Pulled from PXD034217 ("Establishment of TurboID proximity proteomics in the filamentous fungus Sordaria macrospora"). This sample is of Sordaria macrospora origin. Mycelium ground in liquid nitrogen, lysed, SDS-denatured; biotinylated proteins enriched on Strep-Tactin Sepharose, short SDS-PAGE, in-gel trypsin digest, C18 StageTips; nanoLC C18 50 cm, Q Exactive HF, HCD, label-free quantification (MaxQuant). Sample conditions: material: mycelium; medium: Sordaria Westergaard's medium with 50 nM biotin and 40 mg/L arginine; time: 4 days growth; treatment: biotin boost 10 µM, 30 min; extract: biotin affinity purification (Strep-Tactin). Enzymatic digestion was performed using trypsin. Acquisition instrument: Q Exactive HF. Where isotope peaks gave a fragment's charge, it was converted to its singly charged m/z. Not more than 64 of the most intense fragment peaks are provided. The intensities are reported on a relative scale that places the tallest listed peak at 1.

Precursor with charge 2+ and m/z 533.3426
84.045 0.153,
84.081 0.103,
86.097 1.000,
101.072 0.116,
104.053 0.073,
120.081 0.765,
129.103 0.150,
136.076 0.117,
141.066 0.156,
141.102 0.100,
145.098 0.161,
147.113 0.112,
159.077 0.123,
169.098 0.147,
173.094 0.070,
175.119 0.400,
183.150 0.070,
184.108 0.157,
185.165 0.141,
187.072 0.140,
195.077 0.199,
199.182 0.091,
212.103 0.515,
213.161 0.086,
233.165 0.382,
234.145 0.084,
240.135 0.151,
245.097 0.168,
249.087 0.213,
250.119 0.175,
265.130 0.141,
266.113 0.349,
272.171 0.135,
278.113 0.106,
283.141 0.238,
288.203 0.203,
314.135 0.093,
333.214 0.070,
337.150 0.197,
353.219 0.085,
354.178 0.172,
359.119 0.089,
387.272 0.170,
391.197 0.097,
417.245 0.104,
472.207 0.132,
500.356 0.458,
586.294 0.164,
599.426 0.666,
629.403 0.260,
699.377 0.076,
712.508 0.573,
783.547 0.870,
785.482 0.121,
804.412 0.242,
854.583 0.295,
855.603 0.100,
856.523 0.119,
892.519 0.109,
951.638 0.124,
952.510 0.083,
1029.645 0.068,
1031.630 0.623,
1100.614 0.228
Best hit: NPAALVLLVR
Confidence in the match: 0.99
Monoisotopic mass: 1064.6706 Da
Mass error: +0.0 ppm
Cleavages seen: 8 of 9
Protein match: Coatomer subunit gamma (SMACR_05435, A0A8S8ZPL8)
Position in protein: 243-252
Organism: Sordaria macrospora
Observed mass: 1064.671 Da
Fragment assignments: 86.097 = imm(L/I), 141.102 = PA-CO internal, 169.098 = PA internal, 175.119 = y1, 184.108 = a2, 185.165 = LV-CO internal, 195.077 = b2-NH3, 212.103 = b2, 213.161 = LV internal, 240.135 = PAA internal, 265.130 = b3-H2O, 266.113 = b3-NH3, 283.141 = b3, 337.150 = b4-NH3, 353.219 = PAAL internal, 354.178 = b4, 387.272 = y3, 500.356 = y4, 599.426 = y5, 712.508 = y6, 783.547 = y7, 854.583 = y8, 951.638 = y9